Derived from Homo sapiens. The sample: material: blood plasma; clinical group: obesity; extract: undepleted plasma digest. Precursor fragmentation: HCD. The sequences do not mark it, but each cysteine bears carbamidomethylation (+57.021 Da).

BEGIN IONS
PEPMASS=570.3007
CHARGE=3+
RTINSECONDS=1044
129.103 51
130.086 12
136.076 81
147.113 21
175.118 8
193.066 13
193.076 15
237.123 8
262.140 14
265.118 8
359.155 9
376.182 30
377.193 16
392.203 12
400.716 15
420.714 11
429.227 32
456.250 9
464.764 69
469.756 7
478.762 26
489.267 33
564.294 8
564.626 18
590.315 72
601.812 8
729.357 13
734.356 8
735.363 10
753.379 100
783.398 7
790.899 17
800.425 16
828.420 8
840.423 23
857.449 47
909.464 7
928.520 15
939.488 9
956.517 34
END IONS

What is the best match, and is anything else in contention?
KLRTEGDGVYTLNDK
Estimated probability: 0.99
Other contenders: none found

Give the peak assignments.
129.103 y1-H2O, 130.086 y1-NH3, 136.076 imm. Y, 147.113 y1, 237.123 internal-YT-CO, 262.140 y2, 265.118 internal-YT, 359.155 y3-NH3, 376.182 y3, 377.193 y6(2+), 392.203 b7-NH3(2+), 400.716 b7(2+), 420.714 b8-NH3(2+), 429.227 b8(2+), 469.756 b9-H2O(2+), 478.762 b9(2+), 489.267 y4, 564.294 precursor-H2O(3+), 564.626 precursor-NH3(3+), 590.315 y5, 601.812 b11-H2O(2+), 734.356 y13(2+), 735.363 y6-H2O, 753.379 y6, 783.398 b7-NH3, 790.899 y14(2+), 800.425 b7, 840.423 b8-NH3, 857.449 b8, 909.464 y8, 928.520 a9, 939.488 b9-NH3, 956.517 b9

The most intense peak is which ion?
m/z 753.379 is y6: the last 6 residues (YTLNDK), charge 1+.

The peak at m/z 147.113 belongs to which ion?
The signal at m/z 147.113 is annotated y1: the last residue (K), charge 1+.

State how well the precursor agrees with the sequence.
Theoretical m/z = 570.3003, thus error = +0.6 ppm.